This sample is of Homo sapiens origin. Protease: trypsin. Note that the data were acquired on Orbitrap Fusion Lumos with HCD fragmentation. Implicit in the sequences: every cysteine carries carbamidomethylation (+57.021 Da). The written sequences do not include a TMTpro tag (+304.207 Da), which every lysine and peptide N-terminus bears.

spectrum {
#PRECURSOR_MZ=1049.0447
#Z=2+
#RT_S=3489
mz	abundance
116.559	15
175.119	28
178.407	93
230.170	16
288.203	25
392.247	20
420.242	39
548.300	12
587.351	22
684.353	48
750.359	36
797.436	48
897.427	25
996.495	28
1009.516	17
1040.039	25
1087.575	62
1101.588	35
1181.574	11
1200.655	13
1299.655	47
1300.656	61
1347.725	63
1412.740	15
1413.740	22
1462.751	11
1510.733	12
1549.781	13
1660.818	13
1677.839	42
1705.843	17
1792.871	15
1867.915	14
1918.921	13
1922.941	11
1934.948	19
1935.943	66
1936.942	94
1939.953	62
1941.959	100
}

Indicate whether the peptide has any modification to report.
Negative.

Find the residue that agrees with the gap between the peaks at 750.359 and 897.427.
The residue mass of phenylalanine (F) is 147.068, which matches the gap of 147.068.

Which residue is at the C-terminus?
Residue: arginine (R).

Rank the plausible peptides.
DQSDFVGQTVELGELR
Estimated confidence: 0.99

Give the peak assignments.
175.119: y(1)
288.203: y(2)
587.351: y(5)
1101.588: y(10)
1200.655: y(11)
1347.725: y(12)
1462.751: y(13)
1549.781: y(14)
1677.839: y(15)
420.242: b(1)
548.300: b(2)
750.359: b(4)
897.427: b(5)
996.495: b(6)
1181.574: b(8)
1510.733: b(11)
1660.818: y(15)-NH3
392.247: a(1)
1040.039: precursor-H2O 2+

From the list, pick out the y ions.
y1, y2, y5, y10, y11, y12, y13, y14 and y15.

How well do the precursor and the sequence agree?
Theoretical m/z = 1049.0428, thus error = +1.8 ppm.

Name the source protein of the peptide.
Cyclin-G-associated kinase (GAK, O14976), residues 24 to 39.

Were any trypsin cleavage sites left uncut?
Zero.